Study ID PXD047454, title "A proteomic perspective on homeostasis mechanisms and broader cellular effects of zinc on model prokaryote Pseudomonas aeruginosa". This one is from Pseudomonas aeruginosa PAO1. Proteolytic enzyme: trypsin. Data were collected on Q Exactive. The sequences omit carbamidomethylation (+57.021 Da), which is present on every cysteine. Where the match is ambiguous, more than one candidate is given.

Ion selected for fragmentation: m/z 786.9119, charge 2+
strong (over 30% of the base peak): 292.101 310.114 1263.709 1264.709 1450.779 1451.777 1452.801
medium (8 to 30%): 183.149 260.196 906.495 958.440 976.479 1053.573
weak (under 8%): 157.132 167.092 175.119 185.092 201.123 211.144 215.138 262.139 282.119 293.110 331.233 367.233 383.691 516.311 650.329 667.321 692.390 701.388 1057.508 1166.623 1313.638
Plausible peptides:
#1 DGHPLFSGFVNAALK (99%)
Modified residues: none
Error: -0.2 ppm
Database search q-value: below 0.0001
Protein: CTP synthase (pyrG, Q9HXZ4)
Organism: Pseudomonas aeruginosa
Measured neutral mass: 1571.809 Da
Fragment annotation: 183.149 = internal PL-CO | 211.144 = internal PL | 260.196 = y2 | 282.119 = a3 | 292.101 = b3-H2O | 310.114 = b3 | 331.233 = y3 | 516.311 = y5 | 667.321 = b6 | 906.495 = y9 | 958.440 = b9 | 1053.573 = y10 | 1057.508 = b10 | 1263.709 = y12 | 1264.709 = y12+i